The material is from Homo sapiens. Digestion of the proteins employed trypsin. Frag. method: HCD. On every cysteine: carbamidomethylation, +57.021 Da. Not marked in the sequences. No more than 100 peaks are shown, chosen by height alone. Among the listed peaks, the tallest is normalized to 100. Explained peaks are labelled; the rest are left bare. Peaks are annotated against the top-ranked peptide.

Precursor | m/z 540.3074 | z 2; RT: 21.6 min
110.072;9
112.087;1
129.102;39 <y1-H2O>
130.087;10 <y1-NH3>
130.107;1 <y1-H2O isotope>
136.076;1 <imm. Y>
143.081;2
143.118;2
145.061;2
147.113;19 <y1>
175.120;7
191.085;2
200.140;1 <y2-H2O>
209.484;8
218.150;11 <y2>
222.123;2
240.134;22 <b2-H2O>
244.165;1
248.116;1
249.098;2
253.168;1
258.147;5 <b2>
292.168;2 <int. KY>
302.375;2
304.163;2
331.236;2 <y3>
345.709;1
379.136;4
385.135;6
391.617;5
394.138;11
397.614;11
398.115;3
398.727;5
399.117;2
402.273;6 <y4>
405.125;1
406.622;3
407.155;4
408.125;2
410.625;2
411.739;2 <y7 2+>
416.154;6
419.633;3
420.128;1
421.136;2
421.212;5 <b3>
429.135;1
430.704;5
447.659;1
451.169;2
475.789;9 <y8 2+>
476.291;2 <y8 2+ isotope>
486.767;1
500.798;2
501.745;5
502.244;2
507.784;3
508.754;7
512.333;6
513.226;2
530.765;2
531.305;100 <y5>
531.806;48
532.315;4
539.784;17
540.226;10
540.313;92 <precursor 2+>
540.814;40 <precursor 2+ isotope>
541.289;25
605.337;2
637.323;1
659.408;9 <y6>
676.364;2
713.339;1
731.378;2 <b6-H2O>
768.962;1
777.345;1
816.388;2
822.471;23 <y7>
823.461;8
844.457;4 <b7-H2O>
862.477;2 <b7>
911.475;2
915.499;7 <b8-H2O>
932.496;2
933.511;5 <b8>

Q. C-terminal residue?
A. The residue is lysine (K).

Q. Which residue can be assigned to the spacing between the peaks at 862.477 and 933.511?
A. Gap 71.034: alanine (A), residue mass 71.037.

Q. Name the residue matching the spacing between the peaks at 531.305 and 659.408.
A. The separation is 128.103, consistent with lysine (K) at residue mass 128.095.

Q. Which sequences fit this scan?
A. EKYKEALAK
ID confidence: very high

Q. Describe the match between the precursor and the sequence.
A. A theoretical m/z of 540.3084 puts the error at -1.9 ppm.

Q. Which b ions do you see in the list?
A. b2, b3, b7 and b8.

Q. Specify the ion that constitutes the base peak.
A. m/z 531.305 is due to y5, that is, the last 5 residues (EALAK), charge 1+.

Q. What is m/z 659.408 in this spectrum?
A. You are looking at y6 at m/z 659.408, which corresponds to the last 6 residues (KEALAK), charge 1+.